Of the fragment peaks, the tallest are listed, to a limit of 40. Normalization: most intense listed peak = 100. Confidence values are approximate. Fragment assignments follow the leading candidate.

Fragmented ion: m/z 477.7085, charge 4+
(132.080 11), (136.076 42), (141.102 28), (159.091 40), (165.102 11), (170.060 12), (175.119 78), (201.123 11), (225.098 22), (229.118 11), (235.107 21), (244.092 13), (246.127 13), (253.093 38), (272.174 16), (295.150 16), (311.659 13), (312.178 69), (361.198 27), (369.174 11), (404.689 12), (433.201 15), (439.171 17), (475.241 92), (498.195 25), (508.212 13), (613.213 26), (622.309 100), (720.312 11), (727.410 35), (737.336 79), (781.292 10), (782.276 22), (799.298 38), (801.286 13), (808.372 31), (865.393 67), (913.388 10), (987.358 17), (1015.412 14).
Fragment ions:
| m/z | ion |
|---|---|
| 622.31 | y4 |
| 475.24 | y3 |
| 737.34 | y5 |
| 175.12 | y1 |
| 312.18 | y2 |
| 865.39 | y7 |
| 136.08 | immonium Y |
| 159.09 | immonium W |
| 253.09 | internal DH |
| 808.37 | y6 |
| 225.10 | internal HS |
| 439.17 | internal WDH |
| 272.17 | a2 |
| 295.15 | y2-NH3 |
| 433.20 | y7++ |
| 244.09 | internal GAD |
| 311.66 | y4++ |
| 404.69 | y6++ |
| 720.31 | y5-NH3 |
| 369.17 | y5++ |
Interpretation: IWDHSTGDMGADFYHR
Probability: 90%
Chemical formula: C84H114N24O26S | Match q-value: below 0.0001 | Source protein: Beta-glucosidase (GLYMA_08G150400, A0A368UJ31) | Position in protein: 65-80 | Organism: Glycine max

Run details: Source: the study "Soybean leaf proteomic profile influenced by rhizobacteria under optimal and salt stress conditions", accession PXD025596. The sample material stems from Glycine max. Experimental condition: material: leaf; setting: growth chamber, vermiculite; time: 28 days after planting. The digesting enzyme was trypsin. The instrument used was Q Exactive HF.